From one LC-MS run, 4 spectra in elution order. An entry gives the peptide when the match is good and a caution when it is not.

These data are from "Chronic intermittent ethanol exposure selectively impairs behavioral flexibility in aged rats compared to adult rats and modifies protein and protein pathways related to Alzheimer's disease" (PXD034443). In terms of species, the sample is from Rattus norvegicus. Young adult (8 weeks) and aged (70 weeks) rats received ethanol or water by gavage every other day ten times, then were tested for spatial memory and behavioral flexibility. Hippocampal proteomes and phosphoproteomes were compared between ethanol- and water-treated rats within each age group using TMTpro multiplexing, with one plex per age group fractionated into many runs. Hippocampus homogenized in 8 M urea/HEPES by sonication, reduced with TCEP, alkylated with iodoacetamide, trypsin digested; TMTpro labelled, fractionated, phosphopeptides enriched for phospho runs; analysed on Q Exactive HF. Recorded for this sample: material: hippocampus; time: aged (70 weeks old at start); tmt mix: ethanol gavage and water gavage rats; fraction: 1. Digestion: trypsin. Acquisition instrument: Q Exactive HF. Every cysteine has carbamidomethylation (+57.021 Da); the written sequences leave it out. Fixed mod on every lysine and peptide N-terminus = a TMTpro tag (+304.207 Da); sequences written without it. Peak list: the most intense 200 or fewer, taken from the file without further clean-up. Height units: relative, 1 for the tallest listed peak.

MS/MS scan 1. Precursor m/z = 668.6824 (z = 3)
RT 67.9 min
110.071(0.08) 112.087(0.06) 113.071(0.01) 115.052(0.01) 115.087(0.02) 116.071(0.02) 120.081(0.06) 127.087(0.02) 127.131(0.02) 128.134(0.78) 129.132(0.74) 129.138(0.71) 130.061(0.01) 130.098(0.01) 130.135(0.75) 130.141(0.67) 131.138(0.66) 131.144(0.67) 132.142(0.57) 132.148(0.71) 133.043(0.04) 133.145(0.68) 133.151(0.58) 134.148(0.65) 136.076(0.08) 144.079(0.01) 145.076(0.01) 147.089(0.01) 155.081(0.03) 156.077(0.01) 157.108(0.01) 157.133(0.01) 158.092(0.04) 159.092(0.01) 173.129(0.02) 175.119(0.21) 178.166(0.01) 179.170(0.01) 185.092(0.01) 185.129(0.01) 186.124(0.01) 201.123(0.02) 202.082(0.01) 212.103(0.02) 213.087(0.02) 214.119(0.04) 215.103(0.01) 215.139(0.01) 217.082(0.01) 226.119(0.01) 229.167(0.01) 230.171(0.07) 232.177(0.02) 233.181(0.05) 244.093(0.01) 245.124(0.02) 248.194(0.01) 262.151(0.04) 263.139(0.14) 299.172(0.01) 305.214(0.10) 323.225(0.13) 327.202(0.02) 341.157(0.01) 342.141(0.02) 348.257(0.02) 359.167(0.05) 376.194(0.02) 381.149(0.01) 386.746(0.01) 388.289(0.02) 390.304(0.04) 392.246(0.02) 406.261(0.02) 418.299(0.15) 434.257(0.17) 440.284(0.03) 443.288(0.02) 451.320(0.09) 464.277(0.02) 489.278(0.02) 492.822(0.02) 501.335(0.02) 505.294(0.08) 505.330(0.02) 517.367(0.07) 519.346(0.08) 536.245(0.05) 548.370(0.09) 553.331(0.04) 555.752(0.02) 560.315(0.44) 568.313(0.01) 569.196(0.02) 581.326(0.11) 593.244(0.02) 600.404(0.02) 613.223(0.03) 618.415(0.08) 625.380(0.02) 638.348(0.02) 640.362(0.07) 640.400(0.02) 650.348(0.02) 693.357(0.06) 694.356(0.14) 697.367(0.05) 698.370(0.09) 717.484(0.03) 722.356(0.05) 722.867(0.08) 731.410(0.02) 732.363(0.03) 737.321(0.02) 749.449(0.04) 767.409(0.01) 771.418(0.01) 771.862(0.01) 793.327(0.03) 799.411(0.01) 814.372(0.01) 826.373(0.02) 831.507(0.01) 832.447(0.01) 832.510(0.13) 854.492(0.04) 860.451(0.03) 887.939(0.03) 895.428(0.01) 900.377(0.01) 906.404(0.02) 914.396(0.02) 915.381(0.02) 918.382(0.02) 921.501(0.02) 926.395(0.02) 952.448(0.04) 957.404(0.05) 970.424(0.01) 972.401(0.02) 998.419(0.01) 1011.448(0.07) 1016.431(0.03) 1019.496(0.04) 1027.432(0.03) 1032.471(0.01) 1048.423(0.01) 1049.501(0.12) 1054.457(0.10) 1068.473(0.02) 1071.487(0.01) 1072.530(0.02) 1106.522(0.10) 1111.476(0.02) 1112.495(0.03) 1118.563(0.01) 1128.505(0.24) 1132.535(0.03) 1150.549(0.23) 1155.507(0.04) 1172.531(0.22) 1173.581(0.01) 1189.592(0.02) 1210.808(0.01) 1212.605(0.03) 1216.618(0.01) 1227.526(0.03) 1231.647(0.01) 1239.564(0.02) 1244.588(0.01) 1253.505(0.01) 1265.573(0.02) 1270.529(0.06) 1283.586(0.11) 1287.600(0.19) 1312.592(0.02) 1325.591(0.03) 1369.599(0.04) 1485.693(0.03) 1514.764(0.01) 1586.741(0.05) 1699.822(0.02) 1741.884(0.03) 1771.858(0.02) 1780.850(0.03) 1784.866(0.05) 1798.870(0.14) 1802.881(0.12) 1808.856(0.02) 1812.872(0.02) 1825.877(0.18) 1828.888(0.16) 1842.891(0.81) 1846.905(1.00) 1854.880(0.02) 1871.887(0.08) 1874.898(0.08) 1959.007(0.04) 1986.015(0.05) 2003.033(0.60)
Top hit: LTVVDTPGYGDAINSR with a sodium ion in place of a proton (+21.982 Da) (unlocalised) (highly likely, 90%)
Matched peaks: 112.087 is R-17 immonium, 127.131 is tag reporter, 128.134 is tag reporter, 129.132 is tag reporter, 129.138 is tag reporter, 130.135 is tag reporter, 130.141 is tag reporter, 131.138 is tag reporter, 131.144 is tag reporter, 132.142 is tag reporter, 132.148 is tag reporter, 133.145 is tag reporter, 133.151 is tag reporter, 134.148 is tag reporter, 136.076 is Y immonium, 157.108 is y1-18, 158.092 is y1-17, 175.119 is y1, 244.093 is internal GDA, 245.124 is y2-17, 262.151 is y2, 299.172 is internal AIN, 305.214 is intact tag, 359.167 is y3-17, 376.194 is y3, 390.304 is a1, 418.299 is b1, 489.278 is y4, 501.335 is b2-18, 519.346 is b2, 560.315 is y5, 600.404 is b3-18, 618.415 is b3, 717.484 is b4, 732.363 is y7, 854.492 is b5, 895.428 is y8, 952.448 is y9, 1032.471 is y10-17, 1049.501 is y10, 1132.535 is y11-18, 1150.549 is y11, 1270.529 is y12-17, 1369.599 is y13-17, 1485.693 is y14, 1586.741 is y15

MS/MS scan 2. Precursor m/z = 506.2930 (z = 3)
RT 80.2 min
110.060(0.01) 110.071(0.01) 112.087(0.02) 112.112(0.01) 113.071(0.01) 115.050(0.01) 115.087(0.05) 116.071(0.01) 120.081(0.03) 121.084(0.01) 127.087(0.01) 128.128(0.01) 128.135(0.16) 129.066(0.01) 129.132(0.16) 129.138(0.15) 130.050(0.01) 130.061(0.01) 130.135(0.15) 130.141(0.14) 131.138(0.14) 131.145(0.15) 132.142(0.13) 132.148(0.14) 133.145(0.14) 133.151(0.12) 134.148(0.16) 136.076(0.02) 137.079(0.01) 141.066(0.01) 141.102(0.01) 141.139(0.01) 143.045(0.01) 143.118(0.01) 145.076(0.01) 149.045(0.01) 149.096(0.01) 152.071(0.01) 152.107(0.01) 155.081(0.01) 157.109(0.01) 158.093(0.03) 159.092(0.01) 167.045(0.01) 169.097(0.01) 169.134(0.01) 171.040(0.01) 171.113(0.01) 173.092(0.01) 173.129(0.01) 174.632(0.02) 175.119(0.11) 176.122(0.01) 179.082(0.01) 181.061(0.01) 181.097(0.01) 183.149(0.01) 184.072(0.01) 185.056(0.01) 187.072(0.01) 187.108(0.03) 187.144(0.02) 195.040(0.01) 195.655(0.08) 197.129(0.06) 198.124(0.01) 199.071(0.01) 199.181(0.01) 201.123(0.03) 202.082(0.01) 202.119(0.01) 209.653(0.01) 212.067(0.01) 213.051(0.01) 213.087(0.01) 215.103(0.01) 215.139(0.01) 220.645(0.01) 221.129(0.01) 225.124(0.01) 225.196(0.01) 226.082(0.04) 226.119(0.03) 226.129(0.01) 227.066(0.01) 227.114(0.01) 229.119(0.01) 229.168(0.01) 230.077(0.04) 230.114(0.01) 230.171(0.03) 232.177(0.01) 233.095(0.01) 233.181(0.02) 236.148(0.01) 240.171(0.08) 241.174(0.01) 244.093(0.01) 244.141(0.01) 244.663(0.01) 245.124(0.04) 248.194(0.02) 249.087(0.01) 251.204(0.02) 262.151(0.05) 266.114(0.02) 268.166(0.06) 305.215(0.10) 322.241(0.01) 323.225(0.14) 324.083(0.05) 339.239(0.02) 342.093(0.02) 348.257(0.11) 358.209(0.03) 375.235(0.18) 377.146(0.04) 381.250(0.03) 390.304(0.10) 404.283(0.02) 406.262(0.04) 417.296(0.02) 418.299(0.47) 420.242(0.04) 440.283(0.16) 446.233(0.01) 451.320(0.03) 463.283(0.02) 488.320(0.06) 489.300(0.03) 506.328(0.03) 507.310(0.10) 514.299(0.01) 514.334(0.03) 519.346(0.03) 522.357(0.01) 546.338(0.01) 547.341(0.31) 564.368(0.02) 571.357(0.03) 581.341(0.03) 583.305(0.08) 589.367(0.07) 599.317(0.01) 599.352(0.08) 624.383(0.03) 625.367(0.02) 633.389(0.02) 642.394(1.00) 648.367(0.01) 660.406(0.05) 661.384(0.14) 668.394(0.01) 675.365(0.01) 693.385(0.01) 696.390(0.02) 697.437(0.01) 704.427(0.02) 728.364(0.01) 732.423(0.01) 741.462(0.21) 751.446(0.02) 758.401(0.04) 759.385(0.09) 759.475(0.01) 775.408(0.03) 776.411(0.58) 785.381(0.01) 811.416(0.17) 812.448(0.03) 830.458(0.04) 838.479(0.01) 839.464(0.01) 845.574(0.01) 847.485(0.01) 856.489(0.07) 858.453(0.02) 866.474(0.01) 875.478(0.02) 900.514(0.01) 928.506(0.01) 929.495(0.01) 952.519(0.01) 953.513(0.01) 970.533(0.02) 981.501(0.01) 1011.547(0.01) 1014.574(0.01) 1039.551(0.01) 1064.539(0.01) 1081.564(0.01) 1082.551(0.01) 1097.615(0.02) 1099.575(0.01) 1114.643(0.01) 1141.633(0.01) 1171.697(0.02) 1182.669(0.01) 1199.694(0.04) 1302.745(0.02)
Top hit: IENDVAT[-18.0106]ILSR (more likely than not, 65%)
Matched peaks: 112.087 is R-17 immonium, 127.087 is internal AT[-18.0106]-28, 128.128 is tag reporter, 128.135 is tag reporter, 129.132 is tag reporter, 129.138 is tag reporter, 130.135 is tag reporter, 130.141 is tag reporter, 131.138 is tag reporter, 131.145 is tag reporter, 132.142 is tag reporter, 132.148 is tag reporter, 133.145 is tag reporter, 133.151 is tag reporter, 134.148 is tag reporter, 143.118 is internal VA-28, 155.081 is internal AT[-18.0106], 157.109 is y1-18, 158.093 is y1-17, 169.134 is internal T[-18.0106]I-28, 171.113 is internal VA, 173.129 is internal LS-28, 175.119 is y1, 176.122 is y1 isotope, 187.108 is internal DV-28, 197.129 is internal T[-18.0106]I, 201.123 is internal LS, 202.082 is internal ND-28, 215.103 is internal DV, 226.082 is internal EN-18, 230.077 is internal ND, 236.148 is y4-17^2, 244.093 is internal EN, 244.141 is y2-18, 244.663 is y4^2, 245.124 is y2-17, 262.151 is y2, 268.166 is internal AT[-18.0106]I, 305.215 is intact tag, 358.209 is y3-17, 375.235 is y3, 381.250 is internal AT[-18.0106]IL, 390.304 is a1, 418.299 is b1, 488.320 is y4, 519.346 is a2, 547.341 is b2, 571.357 is y5, 624.383 is y6-18, 625.367 is y6-17, 633.389 is a3, 642.394 is y6, 661.384 is b3, 741.462 is y7, 758.401 is b4-18, 759.385 is b4-17, 776.411 is b4, 838.479 is y8-18, 839.464 is y8-17, 847.485 is a5, 856.489 is y8, 858.453 is b5-17, 875.478 is b5, 928.506 is b6-18, 929.495 is b6-17, 952.519 is y9-18, 953.513 is y9-17, 970.533 is y9, 1011.547 is b7-18, 1081.564 is y10-18, 1082.551 is y10-17, 1099.575 is y10

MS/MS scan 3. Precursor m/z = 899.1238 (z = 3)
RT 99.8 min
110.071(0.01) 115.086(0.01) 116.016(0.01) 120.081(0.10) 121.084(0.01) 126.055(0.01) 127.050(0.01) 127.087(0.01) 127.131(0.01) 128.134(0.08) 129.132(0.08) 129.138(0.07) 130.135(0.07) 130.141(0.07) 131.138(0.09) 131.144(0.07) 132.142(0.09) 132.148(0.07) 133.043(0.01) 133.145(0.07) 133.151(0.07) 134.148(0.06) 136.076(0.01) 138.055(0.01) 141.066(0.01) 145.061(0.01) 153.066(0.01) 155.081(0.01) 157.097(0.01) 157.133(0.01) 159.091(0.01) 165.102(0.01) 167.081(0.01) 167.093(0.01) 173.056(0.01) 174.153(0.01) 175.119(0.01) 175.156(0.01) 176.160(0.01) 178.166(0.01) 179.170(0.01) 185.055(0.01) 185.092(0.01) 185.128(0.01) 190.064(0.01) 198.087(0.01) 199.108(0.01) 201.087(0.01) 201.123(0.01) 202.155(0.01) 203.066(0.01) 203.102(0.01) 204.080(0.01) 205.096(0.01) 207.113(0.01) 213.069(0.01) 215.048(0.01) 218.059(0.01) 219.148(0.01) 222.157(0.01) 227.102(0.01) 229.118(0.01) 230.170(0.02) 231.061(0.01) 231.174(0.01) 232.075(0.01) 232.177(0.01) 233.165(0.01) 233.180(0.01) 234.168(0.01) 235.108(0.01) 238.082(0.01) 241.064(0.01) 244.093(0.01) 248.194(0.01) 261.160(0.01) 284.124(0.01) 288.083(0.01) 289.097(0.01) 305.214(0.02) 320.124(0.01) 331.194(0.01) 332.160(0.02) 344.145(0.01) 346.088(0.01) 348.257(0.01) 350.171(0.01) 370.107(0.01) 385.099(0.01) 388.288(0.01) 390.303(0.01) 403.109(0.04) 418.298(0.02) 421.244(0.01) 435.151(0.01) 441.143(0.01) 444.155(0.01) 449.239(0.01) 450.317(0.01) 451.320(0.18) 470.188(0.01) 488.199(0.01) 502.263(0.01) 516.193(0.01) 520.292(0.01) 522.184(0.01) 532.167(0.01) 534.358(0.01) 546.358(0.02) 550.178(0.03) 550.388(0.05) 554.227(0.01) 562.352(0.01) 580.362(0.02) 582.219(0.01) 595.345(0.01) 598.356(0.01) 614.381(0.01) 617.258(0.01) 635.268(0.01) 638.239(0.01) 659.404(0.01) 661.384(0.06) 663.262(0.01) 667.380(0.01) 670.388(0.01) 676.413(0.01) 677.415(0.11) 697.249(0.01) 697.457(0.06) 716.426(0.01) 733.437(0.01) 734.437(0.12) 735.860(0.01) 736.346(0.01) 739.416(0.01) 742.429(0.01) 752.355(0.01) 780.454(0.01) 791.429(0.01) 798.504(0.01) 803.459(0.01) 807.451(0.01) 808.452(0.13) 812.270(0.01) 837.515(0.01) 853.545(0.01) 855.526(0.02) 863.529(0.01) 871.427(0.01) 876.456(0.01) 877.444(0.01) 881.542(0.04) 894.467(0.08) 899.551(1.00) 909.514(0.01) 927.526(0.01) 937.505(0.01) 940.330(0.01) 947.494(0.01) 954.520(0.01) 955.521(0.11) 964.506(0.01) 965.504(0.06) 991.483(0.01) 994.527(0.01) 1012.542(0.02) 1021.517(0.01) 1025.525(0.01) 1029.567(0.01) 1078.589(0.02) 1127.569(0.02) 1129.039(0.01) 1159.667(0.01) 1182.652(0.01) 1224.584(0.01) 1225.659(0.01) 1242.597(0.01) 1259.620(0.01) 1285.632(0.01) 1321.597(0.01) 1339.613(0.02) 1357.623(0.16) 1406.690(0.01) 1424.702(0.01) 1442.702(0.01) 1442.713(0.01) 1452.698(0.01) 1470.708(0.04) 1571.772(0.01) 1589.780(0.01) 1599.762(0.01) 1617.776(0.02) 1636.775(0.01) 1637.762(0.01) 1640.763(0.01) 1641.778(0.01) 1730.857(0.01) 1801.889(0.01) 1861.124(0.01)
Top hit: LQDFFGDDDIFIACGPEK (almost certain, 99%)
Calculated monoisotopic mass: 2694.3496 Da
Precursor error: -0.0 ppm
Protein's organism: Rattus norvegicus
Matched peaks: 120.081 is F immonium, 121.084 is F immonium isotope, 127.087 is internal GP-28, 127.131 is tag reporter, 128.134 is tag reporter, 129.132 is tag reporter, 129.138 is tag reporter, 130.135 is tag reporter, 130.141 is tag reporter, 131.138 is tag reporter, 131.144 is tag reporter, 132.142 is tag reporter, 132.148 is tag reporter, 133.043 is C(cam) immonium, 133.145 is tag reporter, 133.151 is tag reporter, 134.148 is tag reporter, 145.061 is internal GD-28, 155.081 is internal GP, 157.133 is internal IA-28, 173.056 is internal GD, 185.128 is internal IA, 190.064 is internal CG-28, 199.108 is internal PE-28, 201.123 is internal DI-28, 203.066 is internal DD-28, 204.080 is internal AC-28, 205.096 is internal FG, 218.059 is internal CG, 227.102 is internal PE, 229.118 is internal DI, 231.061 is internal DD, 232.075 is internal AC, 233.165 is internal IF-28, 234.168 is internal IF-28 isotope, 244.093 is internal QD, 261.160 is internal IF, 284.124 is internal GPE, 288.083 is internal GDD, 289.097 is internal ACG, 305.214 is intact tag, 320.124 is internal FGD, 344.145 is internal DDI, 346.088 is internal DDD, 390.303 is a1, 403.109 is internal GDDD, 418.298 is b1, 435.151 is internal FGDD, 444.155 is internal CGPE, 451.320 is y1, 546.358 is b2, 562.352 is y2-18, 580.362 is y2, 659.404 is y3-18, 661.384 is b3, 677.415 is y3, 716.426 is y4-18, 734.437 is y4, 780.454 is a4, 791.429 is b4-17, 808.452 is b4, 876.456 is y5-18, 877.444 is y5-17, 894.467 is y5, 927.526 is a5, 937.505 is b5-18, 947.494 is y6-18, 955.521 is b5, 965.504 is y6, 994.527 is b6-18, 1012.542 is b6, 1078.589 is y7, 1127.569 is b7, 1224.584 is b8-18, 1225.659 is y8, 1242.597 is b8, 1339.613 is b9-18, 1357.623 is b9, 1442.713 is a10, 1452.698 is b10-18, 1470.708 is b10, 1589.780 is a11, 1599.762 is b11-18, 1617.776 is b11, 1730.857 is b12, 1801.889 is b13

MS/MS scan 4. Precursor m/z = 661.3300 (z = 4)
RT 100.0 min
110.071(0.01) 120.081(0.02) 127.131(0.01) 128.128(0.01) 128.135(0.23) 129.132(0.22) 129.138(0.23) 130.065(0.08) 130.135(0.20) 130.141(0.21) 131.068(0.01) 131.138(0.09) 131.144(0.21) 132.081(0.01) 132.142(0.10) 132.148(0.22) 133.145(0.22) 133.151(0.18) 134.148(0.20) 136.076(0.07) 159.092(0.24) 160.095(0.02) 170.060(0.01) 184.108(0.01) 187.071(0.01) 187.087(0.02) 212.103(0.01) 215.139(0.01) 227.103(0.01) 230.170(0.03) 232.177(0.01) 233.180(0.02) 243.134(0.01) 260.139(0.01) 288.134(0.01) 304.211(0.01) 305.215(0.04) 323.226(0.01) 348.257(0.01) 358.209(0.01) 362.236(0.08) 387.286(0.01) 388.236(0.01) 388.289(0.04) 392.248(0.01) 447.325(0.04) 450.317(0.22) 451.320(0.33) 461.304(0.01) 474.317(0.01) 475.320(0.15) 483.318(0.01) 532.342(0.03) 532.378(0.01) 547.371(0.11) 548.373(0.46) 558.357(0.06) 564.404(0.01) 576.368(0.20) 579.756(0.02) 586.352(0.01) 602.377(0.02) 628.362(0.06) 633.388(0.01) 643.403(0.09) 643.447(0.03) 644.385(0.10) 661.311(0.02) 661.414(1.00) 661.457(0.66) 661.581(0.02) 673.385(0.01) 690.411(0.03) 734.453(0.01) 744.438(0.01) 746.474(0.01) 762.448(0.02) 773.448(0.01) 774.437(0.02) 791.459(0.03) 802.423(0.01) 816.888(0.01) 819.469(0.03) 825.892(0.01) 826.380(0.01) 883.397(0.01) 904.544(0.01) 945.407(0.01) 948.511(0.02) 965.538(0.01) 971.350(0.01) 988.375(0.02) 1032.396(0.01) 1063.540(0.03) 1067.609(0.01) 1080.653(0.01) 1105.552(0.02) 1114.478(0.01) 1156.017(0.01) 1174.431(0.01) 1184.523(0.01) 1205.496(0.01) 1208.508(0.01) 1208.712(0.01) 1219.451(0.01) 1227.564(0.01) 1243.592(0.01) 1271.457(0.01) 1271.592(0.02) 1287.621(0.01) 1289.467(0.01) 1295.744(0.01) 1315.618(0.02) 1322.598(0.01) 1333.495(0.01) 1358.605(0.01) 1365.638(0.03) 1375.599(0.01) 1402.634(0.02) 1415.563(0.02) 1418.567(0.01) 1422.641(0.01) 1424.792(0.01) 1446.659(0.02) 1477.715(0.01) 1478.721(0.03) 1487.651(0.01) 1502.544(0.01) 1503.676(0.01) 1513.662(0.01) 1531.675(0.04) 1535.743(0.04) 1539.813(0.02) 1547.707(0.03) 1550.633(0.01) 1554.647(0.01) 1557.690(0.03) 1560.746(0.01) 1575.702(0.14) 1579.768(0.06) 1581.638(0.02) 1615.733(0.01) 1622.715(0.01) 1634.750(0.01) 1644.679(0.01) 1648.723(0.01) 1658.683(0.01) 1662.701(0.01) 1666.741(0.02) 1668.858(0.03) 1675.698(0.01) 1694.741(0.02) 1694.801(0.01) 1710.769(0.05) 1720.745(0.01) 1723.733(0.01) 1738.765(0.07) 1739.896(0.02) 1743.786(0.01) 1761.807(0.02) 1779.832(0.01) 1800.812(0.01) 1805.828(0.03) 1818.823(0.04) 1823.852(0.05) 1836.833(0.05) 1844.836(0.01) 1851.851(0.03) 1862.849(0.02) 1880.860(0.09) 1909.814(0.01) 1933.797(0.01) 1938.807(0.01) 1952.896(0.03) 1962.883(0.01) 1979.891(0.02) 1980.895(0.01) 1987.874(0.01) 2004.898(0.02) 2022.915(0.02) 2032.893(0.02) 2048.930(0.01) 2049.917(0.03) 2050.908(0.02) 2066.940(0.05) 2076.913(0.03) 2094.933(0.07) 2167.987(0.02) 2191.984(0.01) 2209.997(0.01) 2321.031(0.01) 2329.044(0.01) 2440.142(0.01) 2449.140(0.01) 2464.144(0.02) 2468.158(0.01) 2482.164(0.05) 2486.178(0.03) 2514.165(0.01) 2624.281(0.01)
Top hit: GITWGEDTLMEYLENPK plus a calcium ion in place of two protons (+37.947 Da), site not determined (highly likely, 90%)
Matched peaks: 127.131 is tag reporter, 128.128 is tag reporter, 128.135 is tag reporter, 129.132 is tag reporter, 129.138 is tag reporter, 130.135 is tag reporter, 130.141 is tag reporter, 131.138 is tag reporter, 131.144 is tag reporter, 132.142 is tag reporter, 132.148 is tag reporter, 133.145 is tag reporter, 133.151 is tag reporter, 134.148 is tag reporter, 136.076 is Y immonium, 159.092 is W immonium, 160.095 is W immonium isotope, 184.108 is internal NP-28, 187.071 is internal GE, 212.103 is internal NP, 215.139 is internal IT, 243.134 is internal LE, 260.139 is internal TW-28, 288.134 is internal TW, 305.215 is intact tag, 362.236 is b1, 447.325 is a2, 451.320 is y1, 475.320 is b2, 548.373 is y2, 558.357 is b3-18, 576.368 is b3, 734.453 is a4, 744.438 is b4-18, 762.448 is b4, 773.448 is y4-18, 774.437 is y4-17, 791.459 is y4, 819.469 is b5, 904.544 is y5, 948.511 is b6, 1063.540 is b7, 1067.609 is y6, 1365.638 is y8, 1478.721 is y9, 1547.707 is a11, 1557.690 is b11-18, 1575.702 is b11, 1579.768 is y10, 1694.801 is y11, 1710.769 is a12, 1720.745 is b12-18, 1738.765 is b12, 1805.828 is y12-18, 1823.852 is y12, 1851.851 is b13, 1862.849 is y13-18, 1880.860 is y13, 1962.883 is b14-18, 2048.930 is y14-18, 2049.917 is y14-17, 2050.908 is y14-17 isotope, 2066.940 is y14, 2076.913 is b15-18, 2094.933 is b15, 2167.987 is y15, 2191.984 is b16